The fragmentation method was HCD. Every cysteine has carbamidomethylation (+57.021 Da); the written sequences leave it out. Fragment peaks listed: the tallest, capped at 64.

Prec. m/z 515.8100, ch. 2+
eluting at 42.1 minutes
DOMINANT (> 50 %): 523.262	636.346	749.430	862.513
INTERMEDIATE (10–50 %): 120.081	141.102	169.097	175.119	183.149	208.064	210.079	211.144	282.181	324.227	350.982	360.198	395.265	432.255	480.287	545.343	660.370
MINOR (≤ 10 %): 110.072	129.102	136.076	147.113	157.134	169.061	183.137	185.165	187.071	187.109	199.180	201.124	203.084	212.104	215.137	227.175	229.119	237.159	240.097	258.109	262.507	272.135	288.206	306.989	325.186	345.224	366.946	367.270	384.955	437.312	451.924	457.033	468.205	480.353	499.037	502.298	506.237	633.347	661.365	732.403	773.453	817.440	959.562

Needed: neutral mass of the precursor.
1029.605 Da, i.e. (m/z − 1.00728) × 2.

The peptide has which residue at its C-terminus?
That is arginine (R).

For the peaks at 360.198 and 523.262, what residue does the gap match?
Between the peaks lies a gap of 163.064, matching tyrosine (Y), for which the residue mass is 163.063.

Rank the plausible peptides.
- APLLLYANR [strong]

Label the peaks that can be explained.
136.076 Imm-Y; 141.102 a2; 169.097 b2; 175.119 y1; 183.149 int PL-28; 199.180 int LL-28; 211.144 int PL; 227.175 int LL; 272.135 y2-17; 282.181 b3; 324.227 int PLL; 360.198 y3; 367.270 a4; 395.265 b4; 437.312 int PLLL; 480.287 y8(2+); 506.237 y4-17; 523.262 y4; 636.346 y5; 732.403 y6-17; 749.430 y6; 862.513 y7; 959.562 y8

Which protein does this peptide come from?
Low-density lipoprotein receptor-related protein 6 (LRP6, O75581), residues 20 to 28.

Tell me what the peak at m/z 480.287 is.
What appears at m/z 480.287 is y8(2+), namely the last 8 residues (PLLLYANR), charge 2+.